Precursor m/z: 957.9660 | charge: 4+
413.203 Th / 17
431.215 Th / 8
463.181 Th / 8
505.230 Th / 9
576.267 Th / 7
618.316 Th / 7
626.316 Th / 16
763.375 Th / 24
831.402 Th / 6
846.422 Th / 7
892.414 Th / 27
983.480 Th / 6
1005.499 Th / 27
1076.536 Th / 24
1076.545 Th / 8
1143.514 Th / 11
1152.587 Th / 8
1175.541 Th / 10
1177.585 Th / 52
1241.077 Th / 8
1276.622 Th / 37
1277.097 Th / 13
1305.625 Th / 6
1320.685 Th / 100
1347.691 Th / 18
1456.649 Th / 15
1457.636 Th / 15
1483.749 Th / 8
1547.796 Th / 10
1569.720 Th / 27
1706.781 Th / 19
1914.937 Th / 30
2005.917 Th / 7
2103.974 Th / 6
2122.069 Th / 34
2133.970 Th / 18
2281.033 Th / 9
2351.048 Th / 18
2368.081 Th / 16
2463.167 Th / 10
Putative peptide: FVEELIDHC[+57.0215]PTDLHPMAQFSLAVTALEHSSSFAK at M+1 (prob. 99%)
Molecular formula: C171H259N43O53S2; Bond coverage: 19 of 33
Identified fragments: y11 = 1177.59 | prec+++ = 1276.62 | y20 = 2122.07 | y8 = 892.41 | y9 = 1005.50 | b13 = 1569.72 | y7 = 763.38 | y10 = 1076.54 | b14 = 1706.78 | b20-NH3 = 2351.05 | y13 = 1347.69 | b18 = 2133.97 | b20 = 2368.08 | y6 = 626.32 | b12 = 1456.65 | b9 = 1143.51 | b20-H2O++ = 1175.54 | b21-H2O = 2463.17 | y15 = 1547.80 | b19 = 2281.03 | b4 = 505.23 | b21++ = 1241.08 | b17 = 2005.92 | b5 = 618.32 | b7 = 846.42 | b8 = 983.48

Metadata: Biological source: Verticillium dahliae JR2. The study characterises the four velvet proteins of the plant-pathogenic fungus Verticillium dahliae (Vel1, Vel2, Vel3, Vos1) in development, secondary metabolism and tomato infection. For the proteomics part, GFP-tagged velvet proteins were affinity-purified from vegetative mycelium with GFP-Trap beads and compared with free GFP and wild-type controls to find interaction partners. Sample details: strain: JR2; material: mycelium; medium: potato dextrose medium; time: 72 h growth; extract: GFP-Trap affinity pull-down. Digestion: trypsin. The mass spectrometer used for acquisition was Q Exactive HF. Processing: isotope clusters collapsed and converted to charge 1; other peaks left as measured.